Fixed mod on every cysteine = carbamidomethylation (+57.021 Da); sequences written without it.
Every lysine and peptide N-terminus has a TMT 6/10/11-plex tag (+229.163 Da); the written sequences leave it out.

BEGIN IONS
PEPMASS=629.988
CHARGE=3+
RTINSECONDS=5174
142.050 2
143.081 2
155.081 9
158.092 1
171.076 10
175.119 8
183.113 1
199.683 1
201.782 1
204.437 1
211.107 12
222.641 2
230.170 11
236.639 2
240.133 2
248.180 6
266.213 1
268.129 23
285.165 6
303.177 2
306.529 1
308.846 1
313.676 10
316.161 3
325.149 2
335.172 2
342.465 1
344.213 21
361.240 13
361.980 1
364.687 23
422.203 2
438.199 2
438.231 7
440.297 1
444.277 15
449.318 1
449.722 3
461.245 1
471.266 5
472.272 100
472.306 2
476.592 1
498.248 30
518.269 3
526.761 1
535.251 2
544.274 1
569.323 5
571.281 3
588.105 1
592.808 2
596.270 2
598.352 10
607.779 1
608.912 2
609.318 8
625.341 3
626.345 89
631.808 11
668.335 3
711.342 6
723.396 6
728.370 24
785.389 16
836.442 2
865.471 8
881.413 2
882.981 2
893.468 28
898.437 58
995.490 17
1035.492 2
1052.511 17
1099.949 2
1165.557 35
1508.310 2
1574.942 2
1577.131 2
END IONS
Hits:
1) NQPGPP(ox)GPP(ox)GPP(ox)GSAGAR [probable]
Molecular formula: C77[13C]4H127N24[15N]O27
Monoisotopic mass: 1886.9438 Da
Bonds covered: 15 of 17
Protein: Collagen alpha-1(XII) chain (COL12A1, Q99715)
Observed mass: 1886.942 Da
Residues the ladder does not order: S14-A15, G16-A17
Interpreted peaks: 143.081: int. P(ox)G-CO; 155.081: int. PG; 158.092: y1-NH3; 171.076: int. P(ox)G; 175.119: y1; 183.113: int. PP(ox)-CO; 211.107: int. PP(ox); 230.170: whole tag; 268.129: int. GPP(ox); 285.165: y3-H2O; 303.177: y3; 316.161: y7^2+; 325.149: int. GPP(ox)G; 344.213: b1; 364.687: y8^2+; 422.203: int. PGPP(ox)G; 438.199: int. P(ox)GPP(ox)G; 444.277: a2; 449.722: y10^2+; 461.245: y5; 472.272: b2; 498.248: y11^2+; 518.269: y6; 526.761: y12^2+; 535.251: int. PP(ox)GPP(ox)G; 569.323: b3; 598.352: a4; 609.318: b4-NH3; 626.345: b4; 631.808: y14^2+; 711.342: y8-NH3; 723.396: b5; 728.370: y8; 785.389: y9; 836.442: b6; 865.471: a7; 881.413: y10-NH3; 893.468: b7; 898.437: y10; 995.490: y11; 1035.492: y12-NH3; 1052.511: y12; 1165.557: y13

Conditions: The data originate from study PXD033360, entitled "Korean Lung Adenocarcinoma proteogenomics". The sample is from Homo sapiens. Conditions of this sample: material: lung tissue; clinical group: never-smoker lung adenocarcinoma without EGFR or ALK alteration; extract: tryptic peptides, high-pH reversed-phase fraction, global proteome; fraction: 17. Enzyme used for proteolysis: trypsin. Which instrument and fragmentation? Q Exactive and HCD.